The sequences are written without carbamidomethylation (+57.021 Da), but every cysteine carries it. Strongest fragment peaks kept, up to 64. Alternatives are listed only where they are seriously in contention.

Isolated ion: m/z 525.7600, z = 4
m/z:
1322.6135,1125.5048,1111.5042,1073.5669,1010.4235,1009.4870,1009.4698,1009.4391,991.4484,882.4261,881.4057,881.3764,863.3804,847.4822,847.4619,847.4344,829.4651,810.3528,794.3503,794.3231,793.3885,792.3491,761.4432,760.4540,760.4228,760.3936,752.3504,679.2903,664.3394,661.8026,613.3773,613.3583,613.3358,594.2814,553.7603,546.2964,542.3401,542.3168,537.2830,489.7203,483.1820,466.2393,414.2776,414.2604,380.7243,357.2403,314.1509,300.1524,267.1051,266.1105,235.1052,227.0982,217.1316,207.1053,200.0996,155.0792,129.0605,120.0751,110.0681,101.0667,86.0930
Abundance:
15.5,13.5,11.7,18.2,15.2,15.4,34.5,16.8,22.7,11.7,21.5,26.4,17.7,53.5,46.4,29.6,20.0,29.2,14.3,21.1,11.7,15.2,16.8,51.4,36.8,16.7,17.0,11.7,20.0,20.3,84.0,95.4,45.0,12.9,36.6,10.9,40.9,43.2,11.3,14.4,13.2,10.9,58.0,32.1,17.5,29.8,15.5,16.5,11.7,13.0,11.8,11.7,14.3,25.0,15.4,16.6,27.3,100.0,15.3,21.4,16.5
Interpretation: GAALDVHESEPFSFAQGPLK
Confidence: confident, 99%
Mods: none | Elemental formula: C95H142N24O30 | Theoretical neutral mass: 2099.0324 Da | Intensity explained: 36% | Protein's organism: Homo sapiens | Observed mass: 2099.011 Da | Stretches of unproven order: G1-A3, L4-H7, S9-E10, G17-K20
Fragment matches:
- y4+, 414.2776
- y5+ +Q, 542.3401
- y6+ +A, 613.3583
- y7+ +F, 760.4228
- y7++, 380.7243
- y8+ +S, 847.4619
- y10++ +PF, 546.2964
- b3+ +GAA, 200.0996
- b7+, 664.3394
- b8+ +E, 793.3885
- b10+ +SE, 1009.4698
- b11++ +P, 553.7603
- y8-H2O+, 829.4651
- y10-H2O+, 1073.5669
- y10-H2O++, 537.2830
- b10-H2O+, 991.4484
- b13-H2O+, 1322.6135
- b13-H2O++, 661.8026
- b17-H2O++, 863.3804
- HESE internal, 483.1820

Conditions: In terms of species, the sample is from Homo sapiens. Conditions of this sample: strain: induced pluripotent stem cell line 606A1, passage 46; material: cell lysate. The peptides result from digestion with trypsin. The experiment used TripleTOF 5600 as its mass spectrometer.